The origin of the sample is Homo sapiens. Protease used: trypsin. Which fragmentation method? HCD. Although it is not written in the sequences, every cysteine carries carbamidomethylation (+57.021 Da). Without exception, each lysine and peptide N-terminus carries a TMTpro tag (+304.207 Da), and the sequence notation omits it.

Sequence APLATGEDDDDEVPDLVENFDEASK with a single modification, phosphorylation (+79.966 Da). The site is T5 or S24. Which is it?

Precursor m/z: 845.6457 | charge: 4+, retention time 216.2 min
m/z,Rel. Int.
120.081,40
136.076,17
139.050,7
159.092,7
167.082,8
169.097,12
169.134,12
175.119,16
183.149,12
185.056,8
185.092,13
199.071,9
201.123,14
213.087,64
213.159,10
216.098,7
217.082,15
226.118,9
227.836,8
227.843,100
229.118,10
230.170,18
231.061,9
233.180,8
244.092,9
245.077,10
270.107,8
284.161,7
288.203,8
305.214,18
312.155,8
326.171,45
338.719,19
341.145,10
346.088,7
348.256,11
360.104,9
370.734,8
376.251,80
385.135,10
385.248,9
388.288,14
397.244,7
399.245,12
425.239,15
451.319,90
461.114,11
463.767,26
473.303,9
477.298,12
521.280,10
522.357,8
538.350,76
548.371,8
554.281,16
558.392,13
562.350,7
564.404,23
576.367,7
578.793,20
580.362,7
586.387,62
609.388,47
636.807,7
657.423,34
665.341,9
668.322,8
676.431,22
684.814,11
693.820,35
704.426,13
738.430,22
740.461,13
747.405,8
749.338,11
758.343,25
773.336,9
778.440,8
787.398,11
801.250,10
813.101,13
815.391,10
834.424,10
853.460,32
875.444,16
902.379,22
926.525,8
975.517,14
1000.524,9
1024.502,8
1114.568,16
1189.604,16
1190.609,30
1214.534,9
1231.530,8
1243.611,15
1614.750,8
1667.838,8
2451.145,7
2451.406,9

The ions y2 at 538.350, y3 at 609.388 and y5 at 853.460 fit T5 and not S24. Site: T5. Peptide: APLAT[Phospho]GEDDDDEVPDLVENFDEASK.

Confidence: very high, 99%
Peak annotations:
120.081 → imm. F
305.214 → cleaved tag
312.155 → int. VPD
326.171 → int. EVP
346.088 → int. DDD
348.256 → a1
360.104 → int. EDD
376.251 → b1
425.239 → int. VPDL
451.319 → y1
461.114 → int. DDDD
473.303 → b2
538.350 → y2
554.281 → int. PDLVE
558.392 → a3
586.387 → b3
609.388 → y3
657.423 → b4
668.322 → int. PDLVEN
738.430 → y4
740.461 → b5-98
834.424 → y12(2+)
853.460 → y5
875.444 → y13-17(2+)
926.525 → b7-98
1000.524 → y6
1024.502 → b7
1114.568 → y7
1243.611 → y8
1614.750 → b13-98
1667.838 → y12